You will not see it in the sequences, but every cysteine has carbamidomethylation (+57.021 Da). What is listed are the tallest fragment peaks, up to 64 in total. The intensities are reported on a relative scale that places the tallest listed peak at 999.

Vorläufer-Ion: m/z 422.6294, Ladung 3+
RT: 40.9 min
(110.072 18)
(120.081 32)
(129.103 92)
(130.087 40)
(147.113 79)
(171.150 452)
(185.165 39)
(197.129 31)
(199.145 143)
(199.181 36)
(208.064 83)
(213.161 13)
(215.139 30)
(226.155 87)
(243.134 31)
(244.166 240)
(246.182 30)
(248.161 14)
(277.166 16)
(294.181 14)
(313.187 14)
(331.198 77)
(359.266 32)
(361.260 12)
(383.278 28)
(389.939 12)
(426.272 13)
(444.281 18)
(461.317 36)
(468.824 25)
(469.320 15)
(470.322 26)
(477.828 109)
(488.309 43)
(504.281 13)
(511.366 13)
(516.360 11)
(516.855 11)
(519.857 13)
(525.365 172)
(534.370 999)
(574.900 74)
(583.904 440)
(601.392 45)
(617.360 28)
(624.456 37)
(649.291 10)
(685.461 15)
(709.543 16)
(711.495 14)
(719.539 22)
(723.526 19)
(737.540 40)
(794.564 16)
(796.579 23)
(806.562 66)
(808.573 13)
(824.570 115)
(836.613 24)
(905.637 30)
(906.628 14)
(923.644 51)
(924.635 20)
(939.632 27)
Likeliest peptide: VVLLRLKLSPK
P(correct): 0.99
PTMs: none
Monoisotopic mass: 1264.8595 Da
Source protein: Raftlin-2 (RFTN2, Q52LD8)
Protein positions: 100-110
Species: Homo sapiens
Measured neutral mass: 1264.866 Da
Annotation:
y1-H2O: 129.103
y1-NH3: 130.087
y1: 147.113
a2: 171.150
VL-CO internal: 185.165
b2: 199.145
VL internal: 213.161
y2-H2O: 226.155
y2: 244.166
y3-H2O: 313.187
y3: 331.198
LLR internal: 383.278
y4-H2O: 426.272
y4: 444.281
y8-H2O^2+: 468.824
y8^2+: 477.828
y9-H2O^2+: 525.365
y9^2+: 534.370
y10-H2O^2+: 574.900
y10^2+: 583.904
y6: 685.461

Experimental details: The material is from Homo sapiens. Digested with trypsin. Fragmentation used: HCD.